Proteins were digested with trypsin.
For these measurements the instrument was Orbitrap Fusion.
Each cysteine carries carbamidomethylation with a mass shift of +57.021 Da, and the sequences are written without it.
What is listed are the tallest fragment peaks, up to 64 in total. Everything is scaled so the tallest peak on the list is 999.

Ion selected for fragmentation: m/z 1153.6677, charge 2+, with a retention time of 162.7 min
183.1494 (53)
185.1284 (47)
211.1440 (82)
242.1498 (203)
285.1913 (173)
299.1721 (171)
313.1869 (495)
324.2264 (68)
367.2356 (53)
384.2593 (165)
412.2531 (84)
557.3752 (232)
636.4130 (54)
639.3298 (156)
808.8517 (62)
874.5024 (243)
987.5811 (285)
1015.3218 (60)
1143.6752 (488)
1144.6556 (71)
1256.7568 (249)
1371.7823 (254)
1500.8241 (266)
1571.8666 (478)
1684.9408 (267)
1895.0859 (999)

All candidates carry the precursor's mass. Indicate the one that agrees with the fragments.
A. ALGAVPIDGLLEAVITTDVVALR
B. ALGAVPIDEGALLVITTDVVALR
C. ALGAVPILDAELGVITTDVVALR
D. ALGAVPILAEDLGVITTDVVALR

D, sequence ALGAVPILAEDLGVITTDVVALR. In terms of matched b and y ions, the counts are 9 for A, 9 for B, 12 for C and 14 for D.

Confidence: 99%
Peak assignments: 183.15 int. PI-CO, 185.13 b2+, 211.14 int. PI, 242.15 b3+, 285.19 a4+, 313.19 b4+, 324.23 int. PIL, 384.26 a5+, 412.25 b5+, 557.38 y5+, 639.33 int. PILAED, 874.50 y8+, 987.58 y9+, 1143.68 y11+, 1144.66 prec-H2O++, 1256.76 y12+, 1371.78 y13+, 1500.82 y14+, 1571.87 y15+, 1684.94 y16+, 1895.09 y18+